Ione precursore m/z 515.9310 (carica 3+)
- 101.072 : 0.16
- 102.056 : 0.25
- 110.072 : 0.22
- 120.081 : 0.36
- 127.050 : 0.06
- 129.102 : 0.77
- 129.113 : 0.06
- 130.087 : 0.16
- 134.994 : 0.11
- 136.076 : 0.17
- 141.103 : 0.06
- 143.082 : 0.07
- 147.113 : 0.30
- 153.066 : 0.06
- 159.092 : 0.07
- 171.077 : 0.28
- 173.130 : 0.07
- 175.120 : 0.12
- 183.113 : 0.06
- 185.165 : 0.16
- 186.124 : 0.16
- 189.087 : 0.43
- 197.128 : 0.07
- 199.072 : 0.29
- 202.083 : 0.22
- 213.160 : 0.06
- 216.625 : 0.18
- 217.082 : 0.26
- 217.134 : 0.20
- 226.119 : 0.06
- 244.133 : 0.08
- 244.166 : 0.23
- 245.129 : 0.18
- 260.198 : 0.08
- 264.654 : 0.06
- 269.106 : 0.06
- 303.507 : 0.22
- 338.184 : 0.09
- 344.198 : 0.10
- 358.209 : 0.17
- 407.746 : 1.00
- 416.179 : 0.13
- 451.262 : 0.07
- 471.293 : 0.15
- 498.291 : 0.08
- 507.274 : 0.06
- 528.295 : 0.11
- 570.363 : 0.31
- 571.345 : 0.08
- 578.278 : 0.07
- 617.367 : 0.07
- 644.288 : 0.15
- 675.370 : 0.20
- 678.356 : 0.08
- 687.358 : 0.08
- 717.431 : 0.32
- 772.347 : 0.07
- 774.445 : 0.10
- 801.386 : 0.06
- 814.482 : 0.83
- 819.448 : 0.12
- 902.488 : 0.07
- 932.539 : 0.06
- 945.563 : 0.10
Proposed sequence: GDKDVEQVFHMLK
Assignment confidence: almost certain, 99%
Theoretical neutral mass: 1544.7657 Da
Precursor mass error: +3.5 ppm
Residues whose order the peaks leave open: G1-D2, K3-D4, V5-E6
Ion assignments: imm(Q) 101.07, imm(E) 102.06, imm(H) 110.07, imm(F) 120.08, y1-H2O 129.10, y1-NH3 130.09, y1 147.11, y2 260.20, y4²⁺ 264.65, y5²⁺ 338.18, b4 416.18, y8-H2O²⁺ 507.27, y4 528.30, b10²⁺ 578.28, b6 644.29, y5 675.37, y11-H2O²⁺ 678.36, y11²⁺ 687.36, b7 772.35, y6 774.45, y7 902.49

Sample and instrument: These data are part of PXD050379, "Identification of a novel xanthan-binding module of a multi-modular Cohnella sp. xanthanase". The sample material stems from Cohnella sp. Protease: trypsin. MS2 spectra: HCD, acquired on Q Exactive HF.